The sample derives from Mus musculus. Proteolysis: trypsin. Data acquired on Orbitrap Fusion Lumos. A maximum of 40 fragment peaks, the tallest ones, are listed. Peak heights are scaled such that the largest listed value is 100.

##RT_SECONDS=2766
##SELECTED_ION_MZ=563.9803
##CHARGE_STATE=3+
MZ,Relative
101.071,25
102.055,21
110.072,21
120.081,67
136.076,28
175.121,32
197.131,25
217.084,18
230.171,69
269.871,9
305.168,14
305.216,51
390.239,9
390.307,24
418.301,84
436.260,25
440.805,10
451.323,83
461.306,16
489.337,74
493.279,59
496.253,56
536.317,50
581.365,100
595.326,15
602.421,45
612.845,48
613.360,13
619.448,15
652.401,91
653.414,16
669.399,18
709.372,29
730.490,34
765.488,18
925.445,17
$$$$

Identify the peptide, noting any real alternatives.
(+304.21)-IYALSENVSSFR 99%

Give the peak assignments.
581.37 is b(2), 652.40 is b(3), 418.30 is b(1), 120.08 is imm(F), 496.25 is y(4), 305.22 is intact tag, 175.12 is y(1), 709.37 is y(6), 136.08 is imm(Y), 390.31 is a(1), 102.06 is imm(E), 217.08 is internal SE, 765.49 is b(4), 925.45 is y(8), 595.33 is y(5)

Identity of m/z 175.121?
The peak at m/z 175.121 is the ion y(1), which here means the last residue (R), charge 1+.

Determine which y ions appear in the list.
y1, y4, y5, y6 and y8.

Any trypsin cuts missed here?
None.

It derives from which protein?
UV radiation resistance-associated protein (Uvrag, Q8K245), residues 679 to 690.